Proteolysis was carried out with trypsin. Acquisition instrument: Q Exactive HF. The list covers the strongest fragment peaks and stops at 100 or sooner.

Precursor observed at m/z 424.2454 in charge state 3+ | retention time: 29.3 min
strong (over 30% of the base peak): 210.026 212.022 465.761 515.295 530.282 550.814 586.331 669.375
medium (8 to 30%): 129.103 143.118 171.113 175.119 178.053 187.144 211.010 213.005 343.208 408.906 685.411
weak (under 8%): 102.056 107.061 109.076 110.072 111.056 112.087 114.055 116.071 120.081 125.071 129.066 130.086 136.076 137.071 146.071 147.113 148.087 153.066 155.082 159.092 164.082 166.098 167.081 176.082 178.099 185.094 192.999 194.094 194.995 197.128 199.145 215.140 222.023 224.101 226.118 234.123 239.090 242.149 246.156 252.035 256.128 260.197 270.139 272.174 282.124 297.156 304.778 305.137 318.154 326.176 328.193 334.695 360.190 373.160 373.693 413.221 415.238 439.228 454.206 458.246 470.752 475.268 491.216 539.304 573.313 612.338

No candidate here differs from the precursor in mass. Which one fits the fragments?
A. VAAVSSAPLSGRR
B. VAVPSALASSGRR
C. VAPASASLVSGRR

A

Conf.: 99%
Fragment matches:
ion	m/z
y1 +R	175.119
y4 +SGR	475.268
y6 +PL	685.411
y6++	343.208
y9++ +SSA	465.761
y10++ +V	515.295
y11++ +A	550.814
b2 +VA	171.113
b3 +A	242.149
y4-NH3	458.246
y6-NH3++	334.695
a2	143.118
internal SAP	256.128
imm R-NH3	112.087